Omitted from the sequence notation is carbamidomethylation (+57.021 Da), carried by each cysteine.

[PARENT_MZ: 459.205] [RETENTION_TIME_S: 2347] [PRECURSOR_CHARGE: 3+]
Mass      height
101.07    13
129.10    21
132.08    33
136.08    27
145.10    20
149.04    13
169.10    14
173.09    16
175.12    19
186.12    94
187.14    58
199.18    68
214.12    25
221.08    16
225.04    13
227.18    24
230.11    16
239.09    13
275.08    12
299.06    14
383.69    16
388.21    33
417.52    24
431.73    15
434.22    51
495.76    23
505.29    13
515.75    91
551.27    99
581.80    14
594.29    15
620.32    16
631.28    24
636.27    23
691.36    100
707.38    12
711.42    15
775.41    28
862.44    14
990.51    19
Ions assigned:
175.12 → y1
383.69 → y5 2+
434.22 → y6 2+
515.75 → y7 2+
551.27 → y8 2+
631.28 → y9 2+
275.08 → b2
101.07 → imm Q
136.08 → imm Y
First choice: NCAYTQCFRR
Estimated probability: 0.99
Modified residues: only the fixed ones
Formula: C56H86N20O17S2
Matched intensity: 30%
Bonds covered: 6 of 9
Observed mass: 1374.593 Da
Stretches of unproven order: Q6-R9

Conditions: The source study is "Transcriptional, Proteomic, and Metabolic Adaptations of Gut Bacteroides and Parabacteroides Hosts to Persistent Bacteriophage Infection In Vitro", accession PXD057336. Peptides were produced with trypsin as the protease. How were the spectra acquired? On Orbitrap Exploris 480, using HCD.